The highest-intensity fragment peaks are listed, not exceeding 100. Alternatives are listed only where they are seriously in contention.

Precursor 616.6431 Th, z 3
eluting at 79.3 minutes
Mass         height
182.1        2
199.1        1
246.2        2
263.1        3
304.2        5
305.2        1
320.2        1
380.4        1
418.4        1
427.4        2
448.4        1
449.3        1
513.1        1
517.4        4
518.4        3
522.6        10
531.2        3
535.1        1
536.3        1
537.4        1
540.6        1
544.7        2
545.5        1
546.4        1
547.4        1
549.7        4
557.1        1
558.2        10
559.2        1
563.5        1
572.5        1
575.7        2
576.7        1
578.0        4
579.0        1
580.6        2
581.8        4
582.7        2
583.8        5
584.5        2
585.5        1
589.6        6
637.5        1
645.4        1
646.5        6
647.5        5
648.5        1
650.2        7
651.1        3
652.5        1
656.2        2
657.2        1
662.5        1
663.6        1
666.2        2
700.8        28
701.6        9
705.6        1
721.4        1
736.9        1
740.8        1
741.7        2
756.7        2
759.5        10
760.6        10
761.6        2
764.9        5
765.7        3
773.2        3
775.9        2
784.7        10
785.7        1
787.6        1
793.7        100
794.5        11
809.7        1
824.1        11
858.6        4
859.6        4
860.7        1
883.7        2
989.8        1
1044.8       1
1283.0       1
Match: DM(ox)GQTIAAGKVLEVN(deam)ER 65%
Peak labels: 263.1 [b2], 304.2 [y2], 522.6 [y9(2+)], 558.2 [y10(2+)], 700.8 [y13(2+)], 773.2 [b15(2+)], 784.7 [y15-18(2+)], 793.7 [y15(2+)], 859.6 [y7], 860.7 [y7 M+1]

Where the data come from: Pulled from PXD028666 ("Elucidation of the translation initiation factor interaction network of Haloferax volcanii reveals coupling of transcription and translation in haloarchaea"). Organism of origin: Haloferax volcanii. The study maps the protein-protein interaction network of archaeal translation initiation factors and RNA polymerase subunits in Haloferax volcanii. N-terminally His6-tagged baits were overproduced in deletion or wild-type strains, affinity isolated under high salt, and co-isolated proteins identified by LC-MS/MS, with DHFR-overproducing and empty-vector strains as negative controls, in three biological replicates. Nickel-chelating Sepharose affinity eluates dialyzed, trypsin digested, C18 desalted; nanoLC on 50 cm C18 column, Orbitrap Velos Pro, data-dependent CID or HCD MS/MS; Proteome Discoverer SEQUEST search. Recorded for this sample: material: cytoplasmic extract, nickel affinity eluate; extract: His6-tag co-affinity isolation, tryptic digest. enzyme=trypsin. Precursors were fragmented using CID; instrument: LTQ Orbitrap Velos. MS2 resolution: low (0.5 m/z tolerance).